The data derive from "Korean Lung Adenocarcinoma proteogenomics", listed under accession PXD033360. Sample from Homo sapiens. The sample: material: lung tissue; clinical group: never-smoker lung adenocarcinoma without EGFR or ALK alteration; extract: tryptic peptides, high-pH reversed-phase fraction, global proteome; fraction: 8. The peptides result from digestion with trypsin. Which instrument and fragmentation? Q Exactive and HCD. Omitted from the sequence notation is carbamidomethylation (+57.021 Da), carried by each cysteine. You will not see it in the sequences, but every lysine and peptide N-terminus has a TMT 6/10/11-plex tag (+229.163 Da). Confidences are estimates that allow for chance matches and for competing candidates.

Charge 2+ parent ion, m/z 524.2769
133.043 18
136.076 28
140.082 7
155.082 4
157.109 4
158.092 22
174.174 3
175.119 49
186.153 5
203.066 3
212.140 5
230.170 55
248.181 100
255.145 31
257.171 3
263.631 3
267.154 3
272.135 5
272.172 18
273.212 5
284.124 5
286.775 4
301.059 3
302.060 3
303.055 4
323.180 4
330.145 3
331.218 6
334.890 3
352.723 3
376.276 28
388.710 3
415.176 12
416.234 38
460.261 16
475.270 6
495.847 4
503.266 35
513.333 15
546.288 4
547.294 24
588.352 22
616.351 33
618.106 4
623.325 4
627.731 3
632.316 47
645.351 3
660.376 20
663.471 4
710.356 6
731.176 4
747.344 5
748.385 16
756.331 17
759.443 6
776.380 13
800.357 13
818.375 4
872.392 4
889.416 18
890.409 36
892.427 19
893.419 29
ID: ADSLCPR
Match confidence: 99%
Elemental formula: C40[13C]4H75N12[15N]O14S
Calculated mass: 1046.5382 Da
Share of listed intensity explained: 47%
Bonds covered: 6 of 6
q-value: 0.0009
Protein match: Choline transporter-like protein 3 (SLC44A3, Q8N4M1)
Location: 158-164
Organism: Homo sapiens
Residues the ladder does not order: none
Matched peaks:
175.119,y1
272.172,y2
632.316,y5
747.344,y6
416.234,b2
503.266,b3
616.351,b4
776.380,b5
157.109,y1-H2O
158.092,y1-NH3
255.145,y2-NH3
415.176,y3-NH3
273.212,a1
475.270,a3
588.352,a4
748.385,a5
133.043,imm(C(cam))
230.170,tag ion